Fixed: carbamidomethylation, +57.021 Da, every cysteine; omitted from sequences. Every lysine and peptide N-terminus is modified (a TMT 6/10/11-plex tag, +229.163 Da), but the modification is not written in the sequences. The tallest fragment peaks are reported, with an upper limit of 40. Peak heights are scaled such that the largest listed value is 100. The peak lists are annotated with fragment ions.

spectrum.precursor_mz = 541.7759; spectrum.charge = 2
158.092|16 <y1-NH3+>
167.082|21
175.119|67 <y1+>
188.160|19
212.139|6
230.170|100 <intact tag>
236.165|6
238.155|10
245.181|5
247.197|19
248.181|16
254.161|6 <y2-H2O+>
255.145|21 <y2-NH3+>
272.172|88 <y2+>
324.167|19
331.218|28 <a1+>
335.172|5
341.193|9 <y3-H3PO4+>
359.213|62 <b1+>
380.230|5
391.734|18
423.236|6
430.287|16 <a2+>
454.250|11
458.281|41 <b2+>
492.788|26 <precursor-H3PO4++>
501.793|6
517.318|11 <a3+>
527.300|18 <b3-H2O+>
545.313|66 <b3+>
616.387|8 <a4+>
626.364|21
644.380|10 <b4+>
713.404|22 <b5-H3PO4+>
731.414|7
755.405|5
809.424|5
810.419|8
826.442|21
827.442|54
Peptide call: EVSVS(ph)PR
How sure: confident, 99%
Mods: phosphorylation on S5; Calculated monoisotopic mass: 1081.5372 Da; Precursor error: +0.1 ppm; Matched intensity: 68%; Backbone bonds with an ion: 6 of 6; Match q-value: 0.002; Protein match: Arginine/serine-rich coiled-coil protein 2 (RSRC2, Q7L4I2); Location: 28-34; Taxon: Homo sapiens; Neutral mass: 1081.537 Da; Cleavage: one end was not made by the enzyme

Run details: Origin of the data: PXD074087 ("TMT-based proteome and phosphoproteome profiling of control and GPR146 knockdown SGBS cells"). Species of origin: Homo sapiens. Experimental condition: strain: SGBS; material: preadipocyte cells; extract: TiO2-enriched phosphopeptides; multiplexed conditions: control and GPR146 knockdown, 3 replicates each. The peptides come from proteins digested with trypsin. The instrument was Orbitrap Fusion Lumos, and the fragmentation method was HCD.